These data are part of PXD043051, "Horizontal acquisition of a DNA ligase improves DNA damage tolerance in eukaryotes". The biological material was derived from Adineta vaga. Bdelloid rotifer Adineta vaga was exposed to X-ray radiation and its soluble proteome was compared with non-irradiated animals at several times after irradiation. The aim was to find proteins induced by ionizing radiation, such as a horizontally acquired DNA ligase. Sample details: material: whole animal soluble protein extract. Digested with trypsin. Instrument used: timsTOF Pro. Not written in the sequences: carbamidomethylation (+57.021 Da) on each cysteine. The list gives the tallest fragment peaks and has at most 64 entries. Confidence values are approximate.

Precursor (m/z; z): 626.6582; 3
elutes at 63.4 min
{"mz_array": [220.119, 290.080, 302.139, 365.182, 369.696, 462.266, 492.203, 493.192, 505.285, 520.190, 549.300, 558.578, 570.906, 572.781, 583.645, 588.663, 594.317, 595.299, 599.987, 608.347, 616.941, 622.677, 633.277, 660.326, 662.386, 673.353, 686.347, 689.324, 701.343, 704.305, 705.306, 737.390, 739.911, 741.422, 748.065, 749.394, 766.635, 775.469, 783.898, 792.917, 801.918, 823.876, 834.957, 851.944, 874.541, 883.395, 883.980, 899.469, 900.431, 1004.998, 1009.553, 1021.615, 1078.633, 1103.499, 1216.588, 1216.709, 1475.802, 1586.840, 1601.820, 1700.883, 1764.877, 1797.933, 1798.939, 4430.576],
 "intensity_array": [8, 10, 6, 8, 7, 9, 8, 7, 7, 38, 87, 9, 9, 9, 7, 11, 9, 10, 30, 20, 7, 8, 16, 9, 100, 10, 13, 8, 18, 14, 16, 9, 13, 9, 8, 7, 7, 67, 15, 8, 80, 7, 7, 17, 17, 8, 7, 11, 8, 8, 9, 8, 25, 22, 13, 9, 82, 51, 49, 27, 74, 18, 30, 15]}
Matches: {"ICEPYHGFVILSTVSR": "50%", "LCEPYHGFVILSTVSR": "50%"}
Peaks accounted for for the first candidate:
y6+: 662.39
y5+: 549.30
y13+: 1475.80
y15+: 1764.88
y7+: 775.47
y14-H2O+: 1586.84
y10+: 1078.63
b9+: 1103.50
y11++: 608.35
internal PYHGFV: 701.34
y8+: 874.54
b10+: 1216.59
internal CE: 290.08
y4+: 462.27
y9+: 1021.62